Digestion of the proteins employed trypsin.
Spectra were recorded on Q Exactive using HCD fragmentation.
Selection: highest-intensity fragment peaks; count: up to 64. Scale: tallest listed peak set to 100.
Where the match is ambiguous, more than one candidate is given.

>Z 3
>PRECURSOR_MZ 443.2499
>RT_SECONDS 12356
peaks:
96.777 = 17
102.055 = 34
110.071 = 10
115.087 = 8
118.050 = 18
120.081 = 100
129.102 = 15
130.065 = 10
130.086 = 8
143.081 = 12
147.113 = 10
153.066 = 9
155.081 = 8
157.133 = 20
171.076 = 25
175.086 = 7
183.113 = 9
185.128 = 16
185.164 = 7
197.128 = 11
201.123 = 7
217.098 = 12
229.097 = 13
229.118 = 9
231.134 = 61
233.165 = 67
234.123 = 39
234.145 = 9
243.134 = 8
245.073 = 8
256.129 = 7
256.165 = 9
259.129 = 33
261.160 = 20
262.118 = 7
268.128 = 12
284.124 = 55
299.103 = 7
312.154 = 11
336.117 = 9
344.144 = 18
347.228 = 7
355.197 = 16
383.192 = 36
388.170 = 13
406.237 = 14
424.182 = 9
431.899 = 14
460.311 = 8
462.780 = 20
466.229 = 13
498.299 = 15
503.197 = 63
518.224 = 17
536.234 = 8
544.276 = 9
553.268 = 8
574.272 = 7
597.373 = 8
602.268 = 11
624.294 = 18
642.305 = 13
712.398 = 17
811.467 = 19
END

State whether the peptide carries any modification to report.
Negative.

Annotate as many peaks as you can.
110.071 is imm(H) | 120.081 is imm(F) | 129.102 is y1-H2O | 130.086 is y1-NH3 | 147.113 is y1 | 234.123 is a2 | 234.145 is y2 | 256.165 is int AAL | 262.118 is b2 | 347.228 is y3 | 406.237 is y7²⁺ | 460.311 is y4 | 462.780 is y8²⁺ | 498.299 is y9²⁺ | 597.373 is y5 | 712.398 is y6 | 811.467 is y7

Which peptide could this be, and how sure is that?
NFAALVDHLLSK
Estimated probability: 99%

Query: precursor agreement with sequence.
The calculated m/z comes out at 443.2505, for an error of -1.3 ppm.

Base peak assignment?
The ion at m/z 120.081 is imm(F), corresponding to the immonium ion of phenylalanine.

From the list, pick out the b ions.
b2.